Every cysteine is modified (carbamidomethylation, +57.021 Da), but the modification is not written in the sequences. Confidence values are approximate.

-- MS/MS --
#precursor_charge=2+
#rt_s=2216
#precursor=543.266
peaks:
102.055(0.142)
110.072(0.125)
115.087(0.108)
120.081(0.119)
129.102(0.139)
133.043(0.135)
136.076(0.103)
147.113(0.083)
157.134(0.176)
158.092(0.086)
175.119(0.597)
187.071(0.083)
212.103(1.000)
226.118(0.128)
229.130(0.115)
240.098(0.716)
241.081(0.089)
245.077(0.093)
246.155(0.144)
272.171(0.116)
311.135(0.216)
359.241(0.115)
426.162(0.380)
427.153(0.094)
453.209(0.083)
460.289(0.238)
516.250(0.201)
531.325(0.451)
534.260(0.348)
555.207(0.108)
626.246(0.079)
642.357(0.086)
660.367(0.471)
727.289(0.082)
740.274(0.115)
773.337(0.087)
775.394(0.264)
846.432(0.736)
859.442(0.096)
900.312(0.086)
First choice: QE[Dehydrated]ADEATLAR
Estimated probability: 0.90
Alternatives: none found
Formula: C44H72N14O18
Backbone bonds with an ion: 8 of 9
Taxon: Homo sapiens
Order taken from the database: Q1-E2
Explained peaks: [(175.119, "y_1"), (246.155, "y_2"), (359.241, "y_3"), (460.289, "y_4"), (531.325, "y_5"), (660.367, "y_6"), (775.394, "y_7"), (846.432, "y_8"), (240.098, "b_2"), (311.135, "b_3"), (426.162, "b_4"), (555.207, "b_5"), (626.246, "b_6"), (727.289, "b_7"), (158.092, "y_1-NH3"), (229.130, "y_2-NH3"), (642.357, "y_6-H2O"), (212.103, "a_2"), (534.260, "precursor-H2O^2"), (187.071, "internal AD"), (245.077, "internal DE"), (102.055, "imm E")]

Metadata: The sample material stems from Homo sapiens. Sample conditions: material: brain tissue; clinical group: control. Cleaved with trypsin. Recorded with HCD fragmentation (instrument: Q Exactive HF).